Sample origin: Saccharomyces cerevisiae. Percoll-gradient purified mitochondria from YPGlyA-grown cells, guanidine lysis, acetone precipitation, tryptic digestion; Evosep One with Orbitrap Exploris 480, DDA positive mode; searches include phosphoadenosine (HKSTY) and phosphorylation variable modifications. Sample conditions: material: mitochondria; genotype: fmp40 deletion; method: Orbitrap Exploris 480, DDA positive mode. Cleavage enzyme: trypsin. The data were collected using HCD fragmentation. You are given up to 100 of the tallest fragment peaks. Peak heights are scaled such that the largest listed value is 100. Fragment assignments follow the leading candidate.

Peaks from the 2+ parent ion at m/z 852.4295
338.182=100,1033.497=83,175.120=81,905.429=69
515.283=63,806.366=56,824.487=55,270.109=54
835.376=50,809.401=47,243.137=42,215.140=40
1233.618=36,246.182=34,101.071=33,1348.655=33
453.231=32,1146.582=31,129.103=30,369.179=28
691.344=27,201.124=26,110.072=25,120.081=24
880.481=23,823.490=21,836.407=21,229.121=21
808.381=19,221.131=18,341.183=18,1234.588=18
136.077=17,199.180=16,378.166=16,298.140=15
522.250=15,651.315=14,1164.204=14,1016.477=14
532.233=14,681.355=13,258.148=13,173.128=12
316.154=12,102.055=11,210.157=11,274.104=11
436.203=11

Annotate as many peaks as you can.
101.071 [Q immonium], 102.055 [a1+], 175.120 [y1+], 215.140 [a2+], 243.137 [b2+], 298.140 [LDS-H2O internal], 316.154 [LDS internal], 453.231 [b4-H2O+], 691.344 [y6+], 806.366 [y7+], 880.481 [b8-H2O+], 905.429 [y8+], 1016.477 [y9-NH3+], 1033.497 [y9+], 1146.582 [y10+], 1233.618 [y11+], 1348.655 [y12+]

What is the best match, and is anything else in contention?
ELLDSLQVDEATNTR
Match confidence: 0.99

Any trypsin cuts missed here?
The peptide contains none.

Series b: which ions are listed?
b2.

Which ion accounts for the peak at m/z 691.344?
Ion y6+ is the peak at m/z 691.344: the last 6 residues (EATNTR), charge 1+.

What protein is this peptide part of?
Mitochondrial chaperone TCM62 (TCM62, P38228), residues 84 to 98.